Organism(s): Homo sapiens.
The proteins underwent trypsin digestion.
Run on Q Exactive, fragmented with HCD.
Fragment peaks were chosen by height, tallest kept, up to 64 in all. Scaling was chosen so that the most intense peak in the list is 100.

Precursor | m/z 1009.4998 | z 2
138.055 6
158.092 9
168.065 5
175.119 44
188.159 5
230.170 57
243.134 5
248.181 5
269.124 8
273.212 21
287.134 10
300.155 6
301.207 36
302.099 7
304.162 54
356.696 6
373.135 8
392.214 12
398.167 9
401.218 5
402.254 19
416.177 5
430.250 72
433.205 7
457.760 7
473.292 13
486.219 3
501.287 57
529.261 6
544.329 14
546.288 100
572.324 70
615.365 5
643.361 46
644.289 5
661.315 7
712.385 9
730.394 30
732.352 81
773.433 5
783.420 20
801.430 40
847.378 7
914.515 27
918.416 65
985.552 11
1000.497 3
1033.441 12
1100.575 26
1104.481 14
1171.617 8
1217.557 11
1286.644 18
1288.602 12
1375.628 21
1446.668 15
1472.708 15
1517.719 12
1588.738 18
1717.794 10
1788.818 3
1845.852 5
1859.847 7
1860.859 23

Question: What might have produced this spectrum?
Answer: (tmt)-AEAAASALADADADLEER
Confidence: 99%
Competing matches: -

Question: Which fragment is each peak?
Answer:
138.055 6 ?
158.092 9 y1-NH3
168.065 5 ?
175.119 44 y1
188.159 5 ?
230.170 57 cleaved tag
243.134 5 int. LE
248.181 5 ?
269.124 8 ?
273.212 21 a1
287.134 10 y2-NH3
300.155 6 int. LAD
301.207 36 b1
302.099 7 int. DAD
304.162 54 y2
356.696 6 ?
373.135 8 int. ADAD
392.214 12 ?
398.167 9 ?
401.218 5 ?
402.254 19 a2
416.177 5 y3-NH3
430.250 72 b2
433.205 7 y3
457.760 7 ?
473.292 13 a3
486.219 3 ?
501.287 57 b3
529.261 6 y4-NH3
544.329 14 a4
546.288 100 y4
572.324 70 b4
615.365 5 a5
643.361 46 b5
644.289 5 y5-NH3
661.315 7 y5
712.385 9 b6-H2O
730.394 30 b6
732.352 81 y6
773.433 5 a7
783.420 20 b7-H2O
801.430 40 b7
847.378 7 y7
914.515 27 b8
918.416 65 y8
985.552 11 b9
1000.497 3 precursor-H2O++
1033.441 12 y9
1100.575 26 b10
1104.481 14 y10
1171.617 8 b11
1217.557 11 y11
1286.644 18 b12
1288.602 12 y12
1375.628 21 y13
1446.668 15 y14
1472.708 15 b14
1517.719 12 y15
1588.738 18 y16
1717.794 10 y17
1788.818 3 ?
1845.852 5 ?
1859.847 7 ?
1860.859 23 ?

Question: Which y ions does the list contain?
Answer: y1, y2, y3, y4, y5, y6, y7, y8, y9, y10, y11, y12, y13, y14, y15, y16 and y17.

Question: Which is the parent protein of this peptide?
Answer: Charged multivesicular body protein 2a (CHMP2A, O43633), residues 198 to 215.

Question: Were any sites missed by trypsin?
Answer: Missed sites: 0.